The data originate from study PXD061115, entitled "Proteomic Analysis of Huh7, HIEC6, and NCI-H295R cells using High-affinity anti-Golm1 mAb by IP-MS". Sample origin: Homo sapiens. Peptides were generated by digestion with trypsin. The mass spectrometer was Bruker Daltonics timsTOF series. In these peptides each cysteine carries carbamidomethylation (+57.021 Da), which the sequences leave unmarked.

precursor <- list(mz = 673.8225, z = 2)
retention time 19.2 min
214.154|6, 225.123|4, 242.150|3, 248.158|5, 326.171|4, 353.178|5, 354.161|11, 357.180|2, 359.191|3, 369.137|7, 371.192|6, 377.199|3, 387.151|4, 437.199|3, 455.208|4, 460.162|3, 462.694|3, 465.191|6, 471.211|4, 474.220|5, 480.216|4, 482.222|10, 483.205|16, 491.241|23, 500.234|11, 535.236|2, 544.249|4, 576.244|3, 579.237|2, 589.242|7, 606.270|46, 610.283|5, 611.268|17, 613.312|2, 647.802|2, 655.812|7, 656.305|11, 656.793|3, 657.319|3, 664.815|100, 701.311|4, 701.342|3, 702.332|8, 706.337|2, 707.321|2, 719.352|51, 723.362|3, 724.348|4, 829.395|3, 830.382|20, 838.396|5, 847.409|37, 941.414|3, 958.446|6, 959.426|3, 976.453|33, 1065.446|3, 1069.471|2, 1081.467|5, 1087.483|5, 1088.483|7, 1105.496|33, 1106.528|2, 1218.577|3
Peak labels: 248.158 (y2 +TK); 377.199 (y3 +E); 491.241 (y4 +N); 606.270 (y5 +D); 719.352 (y6 +L); 847.409 (y7 +Q); 976.453 (y8 +E); 1105.496 (y9 +E); 1218.577 (y10 +L); 242.150 (b2 +QL); 371.192 (b3 +E); 500.234 (b4 +E); 359.191 (y3-H2O); 474.220 (y4-NH3); 589.242 (y5-NH3); 701.342 (y6-H2O); 702.332 (y6-NH3); 829.395 (y7-H2O); 830.382 (y7-NH3); 958.446 (y8-H2O); 959.426 (y8-NH3); 480.216 (y8-NH3(2+)); 1087.483 (y9-H2O); 544.249 (y9-H2O(2+)); 225.123 (b2-NH3); 353.178 (b3-H2O); 354.161 (b3-NH3); 482.222 (b4-H2O); 483.205 (b4-NH3); 610.283 (b5-H2O); 611.268 (b5-NH3); 723.362 (b6-H2O); 724.348 (b6-NH3); 838.396 (b7-H2O); 1081.467 (b9-H2O); 214.154 (a2); 664.815 (precursor-H2O(2+)); 369.137 (internal-EEQ-H2O); 387.151 (internal-EEQ); 460.162 (internal-DNET)
Sequences that fit: {"QLEEQLDNETK": "very high, 99%"}
PTMs: none
Chemical formula: C55H91N15O24
Calculated monoisotopic mass: 1345.6361 Da
Explained intensity: 86%
Cleavages seen: 9 of 10
From protein: Myosin-9 (MYH9, P35579)
Position in protein: 1818-1828
Neutral mass: 1345.630 Da